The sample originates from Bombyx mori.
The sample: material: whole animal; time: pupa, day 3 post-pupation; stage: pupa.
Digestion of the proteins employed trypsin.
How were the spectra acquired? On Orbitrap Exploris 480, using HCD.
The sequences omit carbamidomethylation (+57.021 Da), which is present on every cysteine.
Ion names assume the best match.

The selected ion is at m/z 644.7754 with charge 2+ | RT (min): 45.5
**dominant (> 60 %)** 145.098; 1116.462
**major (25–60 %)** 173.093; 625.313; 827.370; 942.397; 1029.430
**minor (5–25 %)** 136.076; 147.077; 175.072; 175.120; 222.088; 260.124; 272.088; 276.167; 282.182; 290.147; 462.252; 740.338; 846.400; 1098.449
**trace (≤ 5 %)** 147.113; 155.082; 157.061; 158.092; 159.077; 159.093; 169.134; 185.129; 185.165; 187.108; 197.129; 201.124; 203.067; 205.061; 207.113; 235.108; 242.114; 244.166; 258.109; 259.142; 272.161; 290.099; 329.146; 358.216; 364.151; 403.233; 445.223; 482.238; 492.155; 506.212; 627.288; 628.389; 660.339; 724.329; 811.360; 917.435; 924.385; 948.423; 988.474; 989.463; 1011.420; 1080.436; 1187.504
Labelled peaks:
136.076,immonium Y
145.098,a2
147.077,internal-SS-CO
155.082,b2-H2O
157.061,internal-SS-H2O
158.092,y1-NH3
159.077,internal-AS
159.093,immonium W
173.093,b2
175.072,internal-SS
175.120,y1
203.067,internal-SD
242.114,b3-H2O
259.142,y2-NH3
260.124,b3
272.088,internal-SSD-H2O
276.167,y2
290.099,internal-SSD
329.146,b4-H2O
445.223,y3-NH3
462.252,y3
506.212,y8-H2O^2
625.313,y4
740.338,y5
827.370,y6
924.385,y7-H2O
942.397,y7
1011.420,y8-H2O
1029.430,y8
1098.449,y9-H2O
1116.462,y9
1187.504,y10
Hits:
- TASSDSDYWTR	99%
Elemental formula: C54H77N15O22; Monoisotopic mass: 1287.5368 Da; Share of listed intensity explained: 82%; Cleavages seen: 10 of 10; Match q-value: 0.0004; Residues whose order the peaks leave open: none
Apparently also in the isolation window: VSLAAGEAADAANK (2+), giving y1 147.113, b2 187.108, y4 403.233, y9 846.400, y10 917.435, y11 988.474